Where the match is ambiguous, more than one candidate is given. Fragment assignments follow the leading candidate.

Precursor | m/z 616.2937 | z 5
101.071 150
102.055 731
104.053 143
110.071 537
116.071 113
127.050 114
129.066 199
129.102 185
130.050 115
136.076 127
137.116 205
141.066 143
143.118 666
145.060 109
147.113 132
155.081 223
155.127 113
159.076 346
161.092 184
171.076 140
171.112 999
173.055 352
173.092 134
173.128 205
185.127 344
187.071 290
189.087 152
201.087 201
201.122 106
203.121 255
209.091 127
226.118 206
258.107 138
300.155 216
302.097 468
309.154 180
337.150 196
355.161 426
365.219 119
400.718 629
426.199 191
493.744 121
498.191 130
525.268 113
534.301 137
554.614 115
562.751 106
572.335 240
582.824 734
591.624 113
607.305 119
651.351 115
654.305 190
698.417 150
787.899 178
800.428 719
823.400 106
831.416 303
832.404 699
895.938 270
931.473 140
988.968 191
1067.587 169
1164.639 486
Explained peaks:
y1	185.127
y4	572.335
y6	800.428
y6^2	400.718
y9	1067.587
y9^2	534.301
y10	1164.639
y10^2	582.824
y11^2	651.351
y14^2	787.899
y15^2	831.416
y15^3	554.614
y16^2	895.938
y18^2	988.968
b2	171.112
b3	300.155
b6	525.268
b7	654.305
a2	143.118
int. GA-28	101.071
int. SG-18	127.050
int. GA	129.066
int. TG-18	141.066
int. SG	145.060
int. PG	155.081
int. TG	159.076
int. TS-28	161.092
int. TS-18	171.076
int. AT	173.092
int. GE	187.071
int. TS	189.087
int. AE	201.087
int. PGA	226.118
int. GAE	258.107
int. AEPG	355.161
int. PPAV	365.219
int. PGAEA	426.199
imm(E)	102.055
imm(M)	104.053
imm(H)	110.071
Proposed sequence: VAEPGAEATSSTGEESGSEHPPAVPMHNK(+8)R(+10)
Chance of being right: 0.90
Modified residues: a heavy SILAC label on K29 and a heavy SILAC label on R30
Precursor mass error: +1.5 ppm
Share of listed intensity explained: 72%
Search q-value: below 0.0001
Neutral mass: 3076.432 Da

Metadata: The sample derives from Homo sapiens. The digest was prepared with trypsin. The mass spectrometer used was Q Exactive, with HCD as the fragmentation method.